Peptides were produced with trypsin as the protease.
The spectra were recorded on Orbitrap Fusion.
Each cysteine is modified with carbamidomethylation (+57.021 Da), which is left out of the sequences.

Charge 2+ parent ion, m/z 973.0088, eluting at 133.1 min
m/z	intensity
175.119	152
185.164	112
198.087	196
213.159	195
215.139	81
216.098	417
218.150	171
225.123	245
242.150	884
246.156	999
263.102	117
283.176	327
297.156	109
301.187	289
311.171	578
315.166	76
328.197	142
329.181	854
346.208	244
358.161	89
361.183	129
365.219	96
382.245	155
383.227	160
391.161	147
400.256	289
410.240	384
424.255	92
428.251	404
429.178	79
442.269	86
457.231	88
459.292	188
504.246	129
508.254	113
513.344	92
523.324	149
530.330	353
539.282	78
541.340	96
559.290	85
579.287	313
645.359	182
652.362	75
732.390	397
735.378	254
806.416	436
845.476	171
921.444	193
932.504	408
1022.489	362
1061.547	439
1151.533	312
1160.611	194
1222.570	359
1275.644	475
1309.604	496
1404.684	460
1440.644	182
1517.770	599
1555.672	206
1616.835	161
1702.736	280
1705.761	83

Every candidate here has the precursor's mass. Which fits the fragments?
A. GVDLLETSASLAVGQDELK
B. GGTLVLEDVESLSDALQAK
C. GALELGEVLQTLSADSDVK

Option B. Number of matched b and y ions: 0 for A, 18 for B and 1 for C.

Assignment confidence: very strong, 99%
Fragment ions: 185.164 -> int(LV-CO) | 198.087 -> b3-H2O | 213.159 -> int(LV) | 215.139 -> int(TL) | 216.098 -> b3 | 218.150 -> y2 | 301.187 -> a4 | 311.171 -> b4-H2O | 328.197 -> y3-H2O | 329.181 -> b4 | 346.208 -> y3 | 358.161 -> int(LED) | 400.256 -> a5 | 410.240 -> b5-H2O | 428.251 -> b5 | 442.269 -> y4-NH3 | 457.231 -> int(VLED) | 459.292 -> y4 | 523.324 -> b6-H2O | 530.330 -> y5 | 541.340 -> b6 | 645.359 -> y6 | 652.362 -> b7-H2O | 732.390 -> y7 | 845.476 -> y8 | 932.504 -> y9 | 1061.547 -> y10 | 1160.611 -> y11 | 1275.644 -> y12 | 1404.684 -> y13 | 1517.770 -> y14 | 1616.835 -> y15
Probable co-eluting peptide: LQFDMSAETDAGVAFDAR [z=2] - 175.119 -> y1 | 242.150 -> b2 | 246.156 -> y2 | 361.183 -> y3 | 504.246 -> b4 | 508.254 -> y4 | 579.287 -> y5 | 735.378 -> y7 | 806.416 -> y8 | 921.444 -> y9 | 1022.489 -> y10 | 1151.533 -> y11 | 1222.570 -> y12 | 1309.604 -> y13 | 1440.644 -> y14 | 1555.672 -> y15 | 1702.736 -> y16